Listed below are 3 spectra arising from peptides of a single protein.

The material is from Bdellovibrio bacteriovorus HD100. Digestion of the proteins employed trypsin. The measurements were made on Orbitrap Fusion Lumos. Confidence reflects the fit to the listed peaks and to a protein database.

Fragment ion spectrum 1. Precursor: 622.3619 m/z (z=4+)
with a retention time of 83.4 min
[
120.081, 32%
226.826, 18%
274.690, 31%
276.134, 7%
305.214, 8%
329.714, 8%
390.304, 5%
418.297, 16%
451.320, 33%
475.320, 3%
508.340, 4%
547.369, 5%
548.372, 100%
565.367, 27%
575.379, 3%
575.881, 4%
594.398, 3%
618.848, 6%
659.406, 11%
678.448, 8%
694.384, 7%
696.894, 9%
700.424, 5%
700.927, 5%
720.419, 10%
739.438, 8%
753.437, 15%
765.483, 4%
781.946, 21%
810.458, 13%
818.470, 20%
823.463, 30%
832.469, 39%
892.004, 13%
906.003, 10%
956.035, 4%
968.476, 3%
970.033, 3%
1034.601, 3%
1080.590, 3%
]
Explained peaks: 451.32 is y1 +K(tmtpro), 548.37 is y2 +P, 274.69 is y2(2+), 418.30 is b1 +(tmtpro)-L, 565.37 is b2 +F, 678.45 is b3 +I, 765.48 is b4 +S, 1080.59 is b7 +EAD, 618.85 is b8(2+) +R, 696.89 is b10(2+) +VG, 753.44 is b11(2+) +I, 781.95 is b12(2+) +G, 832.47 is b13(2+) +T, 906.00 is b14(2+) +F, 970.03 is b15(2+) +Q, 659.41 is y3-NH3, 823.46 is b13-H2O(2+), 390.30 is a1, 276.13 is internal FQ, 120.08 is Imm-F, 305.21 is intact tag
Sequences that fit:
1. (tmtpro)-LFISEADRVGIGTFQPK(tmtpro) (prob. 0.99)

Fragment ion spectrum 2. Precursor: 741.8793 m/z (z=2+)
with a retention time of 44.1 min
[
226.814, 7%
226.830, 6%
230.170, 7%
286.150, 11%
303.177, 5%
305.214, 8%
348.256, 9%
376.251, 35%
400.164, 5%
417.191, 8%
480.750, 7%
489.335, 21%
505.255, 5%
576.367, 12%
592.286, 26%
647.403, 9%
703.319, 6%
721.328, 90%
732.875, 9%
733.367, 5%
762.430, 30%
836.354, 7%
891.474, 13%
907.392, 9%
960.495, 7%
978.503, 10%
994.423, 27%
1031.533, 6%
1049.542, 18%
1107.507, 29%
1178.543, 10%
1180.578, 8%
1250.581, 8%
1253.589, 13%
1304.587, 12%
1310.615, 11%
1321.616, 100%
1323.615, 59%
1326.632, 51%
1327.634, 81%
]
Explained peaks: 303.18 is y2 +QR, 505.26 is y4 +AM, 592.29 is y5 +S, 721.33 is y6 +E, 836.35 is y7 +D, 907.39 is y8 +A, 994.42 is y9 +S, 1107.51 is y10 +I, 376.25 is b1 +(tmtpro)-A, 489.34 is b2 +I, 576.37 is b3 +S, 647.40 is b4 +A, 762.43 is b5 +D, 891.47 is b6 +E, 978.50 is b7 +S, 1049.54 is b8 +A, 1180.58 is b9 +M, 286.15 is y2-NH3, 417.19 is y3-NH3, 703.32 is y6-H2O, 960.50 is b7-H2O, 1031.53 is b8-H2O, 348.26 is a1, 732.88 is prec-H2O(2+), 733.37 is prec-NH3(2+), 305.21 is intact tag
Sequences that fit:
1. (tmtpro)-AISADESAMQR (prob. 0.99)

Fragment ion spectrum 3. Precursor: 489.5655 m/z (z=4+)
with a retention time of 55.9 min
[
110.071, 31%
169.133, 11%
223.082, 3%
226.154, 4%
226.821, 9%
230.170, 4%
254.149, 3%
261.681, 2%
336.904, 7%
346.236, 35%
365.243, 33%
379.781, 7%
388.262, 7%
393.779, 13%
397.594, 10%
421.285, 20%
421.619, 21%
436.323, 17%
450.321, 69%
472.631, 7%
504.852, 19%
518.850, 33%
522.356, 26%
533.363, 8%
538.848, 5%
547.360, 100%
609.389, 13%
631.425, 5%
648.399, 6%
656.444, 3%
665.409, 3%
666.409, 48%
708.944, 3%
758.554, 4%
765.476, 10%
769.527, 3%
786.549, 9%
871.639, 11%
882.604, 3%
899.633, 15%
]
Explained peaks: 522.36 is y2 +AK(tmtpro), 261.68 is y2(2+), 609.39 is y3 +S, 666.41 is y4 +G, 765.48 is y5 +V, 786.55 is b4, 393.78 is b4(2+), 899.63 is b5 +L, 450.32 is b5(2+), 518.85 is b6(2+) +H, 346.24 is b6(3+), 547.36 is b7(2+) +G, 365.24 is b7(3+), 397.59 is b8(3+) +P, 648.40 is y4-H2O, 656.44 is b3-NH3, 769.53 is b4-NH3, 882.60 is b5-NH3, 538.85 is b7-NH3(2+), 758.55 is a4, 871.64 is a5, 254.15 is internal GPV, 110.07 is Imm-H
Sequences that fit:
1. (tmtpro)-RVILLHGPVGSAK(tmtpro) (prob. 0.99)

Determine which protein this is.
Serine protein kinase (prkA, Q6MR70).

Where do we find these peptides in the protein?
RVILLHGPVGSAK (112-124), LFISEADRVGIGTFQPK (240-256), AISADESAMQR (533-543).

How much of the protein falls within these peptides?
41 of its 691 residues (6%).